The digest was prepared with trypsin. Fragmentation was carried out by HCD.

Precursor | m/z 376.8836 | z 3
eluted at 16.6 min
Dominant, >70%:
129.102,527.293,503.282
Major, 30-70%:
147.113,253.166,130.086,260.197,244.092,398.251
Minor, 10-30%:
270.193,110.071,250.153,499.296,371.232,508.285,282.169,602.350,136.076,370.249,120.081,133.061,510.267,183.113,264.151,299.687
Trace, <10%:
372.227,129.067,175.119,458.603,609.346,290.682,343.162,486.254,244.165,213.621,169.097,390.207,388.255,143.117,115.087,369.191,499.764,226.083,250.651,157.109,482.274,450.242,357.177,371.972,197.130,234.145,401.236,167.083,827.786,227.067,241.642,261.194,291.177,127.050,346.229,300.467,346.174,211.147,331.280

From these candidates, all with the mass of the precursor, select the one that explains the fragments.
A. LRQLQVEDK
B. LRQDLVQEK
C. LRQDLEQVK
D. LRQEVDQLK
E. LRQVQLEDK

Answer: D (LRQEVDQLK).

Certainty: almost certain, 99%
Explained peaks: y1 = 147.113 | y2 = 260.197 | y3 = 388.255 | y4 = 503.282 | y5 = 602.350 | y8++ = 508.285 | b2 = 270.193 | b3 = 398.251 | b4 = 527.293 | b4++ = 264.151 | y1-H2O = 129.102 | y1-NH3 = 130.086 | y3-NH3 = 371.232 | y4-NH3 = 486.254 | y8-NH3++ = 499.764 | b2-NH3 = 253.166 | b4-NH3 = 510.267 | a4 = 499.296 | internal-DQ = 244.092 | internal-VDQ = 343.162 | internal-QEV = 357.177